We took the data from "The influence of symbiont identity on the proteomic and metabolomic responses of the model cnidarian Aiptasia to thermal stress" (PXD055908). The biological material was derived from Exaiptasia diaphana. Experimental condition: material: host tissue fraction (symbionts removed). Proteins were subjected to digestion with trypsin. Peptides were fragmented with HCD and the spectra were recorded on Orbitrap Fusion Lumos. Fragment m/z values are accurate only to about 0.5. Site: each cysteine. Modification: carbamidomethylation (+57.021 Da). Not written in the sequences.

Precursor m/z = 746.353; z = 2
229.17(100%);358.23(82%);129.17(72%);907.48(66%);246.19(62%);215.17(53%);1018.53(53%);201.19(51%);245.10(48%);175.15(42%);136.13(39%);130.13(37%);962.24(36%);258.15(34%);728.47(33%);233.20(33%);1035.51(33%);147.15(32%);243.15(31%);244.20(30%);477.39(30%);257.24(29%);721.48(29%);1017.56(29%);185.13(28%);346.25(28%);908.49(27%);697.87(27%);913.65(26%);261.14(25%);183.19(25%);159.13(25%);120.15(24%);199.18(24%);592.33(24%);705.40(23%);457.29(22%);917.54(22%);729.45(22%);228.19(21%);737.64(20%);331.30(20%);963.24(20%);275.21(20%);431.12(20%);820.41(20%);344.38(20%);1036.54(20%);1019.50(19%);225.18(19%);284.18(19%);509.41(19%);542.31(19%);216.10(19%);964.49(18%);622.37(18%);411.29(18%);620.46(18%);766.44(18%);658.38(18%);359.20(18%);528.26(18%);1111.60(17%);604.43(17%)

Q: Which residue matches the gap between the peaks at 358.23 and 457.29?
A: The distance between the peaks is 99.06, which fits the residue mass of valine (V), 99.07.

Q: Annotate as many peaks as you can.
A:
mz,ion
147.15,y1 +K
275.21,y2 +Q
346.25,y3 +A
477.39,y4 +M
592.33,y5 +D
705.40,y6 +L
820.41,y7 +D
907.48,y8 +S
1035.51,y9 +Q
229.17,b2 +LD
358.23,b3 +E
457.29,b4 +V
129.17,y1-H2O
257.24,y2-H2O
258.15,y2-NH3
1017.56,y9-H2O
201.19,a2
737.64,p-H2O++
359.20,b3 iso1
908.49,y8 iso1
1036.54,y9 iso1

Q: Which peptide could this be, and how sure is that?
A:
- LDEVQSDLDMAQK (0.99)